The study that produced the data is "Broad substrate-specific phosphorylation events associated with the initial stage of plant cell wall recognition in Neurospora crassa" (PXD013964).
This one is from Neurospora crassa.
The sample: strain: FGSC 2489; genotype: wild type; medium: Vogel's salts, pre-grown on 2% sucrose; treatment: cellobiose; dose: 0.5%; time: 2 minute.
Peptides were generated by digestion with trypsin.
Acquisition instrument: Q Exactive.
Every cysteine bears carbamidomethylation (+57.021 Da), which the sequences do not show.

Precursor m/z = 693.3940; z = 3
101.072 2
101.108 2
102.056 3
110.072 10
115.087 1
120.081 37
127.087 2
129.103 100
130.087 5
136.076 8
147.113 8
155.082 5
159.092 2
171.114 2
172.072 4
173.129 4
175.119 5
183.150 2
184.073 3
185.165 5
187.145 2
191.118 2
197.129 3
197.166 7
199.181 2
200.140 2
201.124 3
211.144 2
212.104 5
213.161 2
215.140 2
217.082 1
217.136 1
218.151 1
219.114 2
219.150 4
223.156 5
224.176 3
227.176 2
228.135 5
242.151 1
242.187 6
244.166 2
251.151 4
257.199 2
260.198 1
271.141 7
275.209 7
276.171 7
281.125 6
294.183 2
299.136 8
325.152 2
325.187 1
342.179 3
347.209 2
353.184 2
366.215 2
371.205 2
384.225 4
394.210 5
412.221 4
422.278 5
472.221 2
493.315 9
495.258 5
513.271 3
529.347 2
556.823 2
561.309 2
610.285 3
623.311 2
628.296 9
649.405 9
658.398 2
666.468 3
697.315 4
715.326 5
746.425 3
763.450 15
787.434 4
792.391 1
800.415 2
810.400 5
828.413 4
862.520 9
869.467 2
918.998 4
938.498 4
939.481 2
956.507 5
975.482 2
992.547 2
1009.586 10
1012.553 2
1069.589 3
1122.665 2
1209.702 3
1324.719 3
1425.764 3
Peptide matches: {"KIPGGSLTDSLFVNGVAFKK": 0.99}
Mass error: +1.4 ppm
Bond coverage: 13 of 19
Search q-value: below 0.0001
Protein: T-complex protein 1 subunit eta (NCU09700, Q7S2S6)
Location: 201-220
Protein's organism: Neurospora crassa
Neutral mass: 2077.160 Da
Annotated peaks: 101.108 a1, 120.081 F immonium, 129.103 y1-H2O, 130.087 y1-NH3, 147.113 y1, 212.104 int PGG, 224.176 b2-H2O, 228.135 int GVA, 242.187 b2, 257.199 y2-H2O, 271.141 int VNG, 275.209 y2, 299.136 int PGGS, 325.187 int IPGG, 342.179 int NGVA, 347.209 int AFK, 412.221 int PGGSL, 422.278 y3, 493.315 y4, 513.271 int PGGSLT, 649.405 y6, 746.425 y7-NH3, 763.450 y7, 862.520 y8, 869.467 b9, 918.998 y18^2, 938.498 b10-H2O, 939.481 b10-NH3, 956.507 b10, 992.547 y9-NH3, 1009.586 y9, 1069.589 b11, 1122.665 y10, 1209.702 y11, 1324.719 y12, 1425.764 y13